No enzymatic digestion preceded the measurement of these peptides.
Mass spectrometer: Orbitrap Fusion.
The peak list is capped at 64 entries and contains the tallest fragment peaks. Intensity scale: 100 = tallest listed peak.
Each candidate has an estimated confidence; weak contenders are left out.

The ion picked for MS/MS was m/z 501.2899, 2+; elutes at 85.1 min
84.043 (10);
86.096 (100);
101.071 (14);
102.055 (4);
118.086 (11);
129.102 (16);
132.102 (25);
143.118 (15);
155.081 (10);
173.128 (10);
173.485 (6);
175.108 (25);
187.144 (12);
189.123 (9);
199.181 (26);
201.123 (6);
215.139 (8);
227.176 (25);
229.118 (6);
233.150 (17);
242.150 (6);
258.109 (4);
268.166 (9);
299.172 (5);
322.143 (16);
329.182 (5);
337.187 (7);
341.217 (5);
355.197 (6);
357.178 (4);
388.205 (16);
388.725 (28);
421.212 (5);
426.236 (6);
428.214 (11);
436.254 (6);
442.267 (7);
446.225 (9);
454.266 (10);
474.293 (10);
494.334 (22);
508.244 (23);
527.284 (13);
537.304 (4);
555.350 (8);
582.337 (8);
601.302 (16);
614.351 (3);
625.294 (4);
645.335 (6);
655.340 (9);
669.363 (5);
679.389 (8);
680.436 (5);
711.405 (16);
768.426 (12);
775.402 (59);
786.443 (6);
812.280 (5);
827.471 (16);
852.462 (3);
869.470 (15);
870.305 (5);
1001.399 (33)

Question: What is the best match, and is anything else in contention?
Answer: ILPGLSVM[+15.9949]GV
Probability: 99%

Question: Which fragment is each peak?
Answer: imm(L/I) (86.096), y1 (118.086), int. PG (155.081), int. LS-CO (173.128), y2 (175.108), a2 (199.181), int. LS (201.123), b2 (227.176), int. LPG (268.166), y3 (322.143), int. PGLS (355.197), y4 (421.212), int. PGLSV (454.266), b5 (494.334), y5 (508.244), int. PGLSVM[+15.9949] (601.302), y7-CH4SO (614.351), b7 (680.436), y8-CH4SO (711.405), y8 (775.402), b8 (827.471)

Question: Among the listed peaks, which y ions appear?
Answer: y1, y2, y3, y4, y5 and y8.